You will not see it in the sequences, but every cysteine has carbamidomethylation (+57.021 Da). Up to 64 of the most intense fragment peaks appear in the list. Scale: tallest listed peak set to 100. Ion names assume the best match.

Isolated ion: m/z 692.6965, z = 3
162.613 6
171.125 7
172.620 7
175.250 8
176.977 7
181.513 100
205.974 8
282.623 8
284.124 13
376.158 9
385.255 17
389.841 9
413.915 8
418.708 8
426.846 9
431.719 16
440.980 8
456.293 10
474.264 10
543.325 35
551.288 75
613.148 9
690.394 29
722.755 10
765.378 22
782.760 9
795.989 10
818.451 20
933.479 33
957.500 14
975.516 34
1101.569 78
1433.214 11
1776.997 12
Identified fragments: 284.12 is internal PAD | 385.26 is y3 | 431.72 is b8²⁺ | 456.29 is y4 | 543.33 is y5 | 551.29 is y10²⁺ | 690.39 is y6 | 765.38 is b7 | 818.45 is y7 | 933.48 is y8 | 957.50 is b9-H2O | 975.52 is b9 | 1101.57 is y10
Call: ISKGEYSPLPADQFSAPLR (confidence 99%)
Modified residues: none
Chemical formula: C94H146N24O29
Share of listed intensity explained: 59%
Cleavages seen: 9 of 18
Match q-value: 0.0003
Protein: non-specific serine/threonine protein kinase (CHLRE_12g514650v5, Q6UPR0)
Residues: 287-305
Taxon: Chlamydomonas reinhardtii
Precursor neutral mass: 2075.068 Da

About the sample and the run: The analysed material came from Chlamydomonas reinhardtii. The study determines the structure of retrograde intraflagellar transport trains in Chlamydomonas cilia using cryo-electron tomography and in situ cross-linking mass spectrometry. Cilia from a temperature-sensitive dynein-2 mutant, shifted to the restrictive temperature to enrich retrograde trains, were cross-linked with DSSO during deciliation. Size-exclusion fractions of the digest were analysed by LC-MS in two independent preparations. Deciliated cilia cross-linked in situ with 1 mM DSSO, acetone precipitated, reduced, alkylated, digested with trypsin/LysC, C18 desalted, fractionated by Superdex 30 size exclusion chromatography; Orbitrap Eclipse LC-MS with FAIMS at several compensation voltages. Experimental condition: strain: CC-4422 (dhc1b-3, mt+); genotype: dhc1b-3 temperature-sensitive dynein-2 heavy chain mutant; material: cilia; treatment: 34 °C for 10 hours, in situ DSSO cross-linking; medium: Tris-acetate-phosphate (TAP); extract: DSSO cross-linked peptides, size exclusion chromatography fraction; fraction: SEC B12. The protease used was trypsin. The peptides were measured on Orbitrap Eclipse.